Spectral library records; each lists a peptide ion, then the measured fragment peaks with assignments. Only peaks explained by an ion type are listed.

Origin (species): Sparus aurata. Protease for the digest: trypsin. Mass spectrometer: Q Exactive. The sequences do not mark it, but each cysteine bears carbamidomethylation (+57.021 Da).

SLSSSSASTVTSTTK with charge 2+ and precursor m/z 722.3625
129.102   753 = y1-H2O
130.086   575 = y1-NH3
147.076   510 = internal SS-CO
147.113   299 = y1
157.060   870 = internal SS-H2O
173.128   9999 = a2
175.071   620 = internal SS
201.123   4714 = b2
248.160   447 = y2
270.144   1116 = b3-H2O
288.155   1077 = b3
349.207   568 = y3
357.176   701 = b4-H2O
436.240   1163 = y4
444.208   254 = b5-H2O
537.286   1590 = y5
602.276   201 = b7-H2O
636.354   919 = y6
737.404   970 = y7
824.434   3288 = y8
895.471   1481 = y9
982.503   2023 = y10
1069.536   1306 = y11
1156.567   1291 = y12
1225.579   335 = y13-H2O
1243.598   2002 = y13
Certainty: 0.99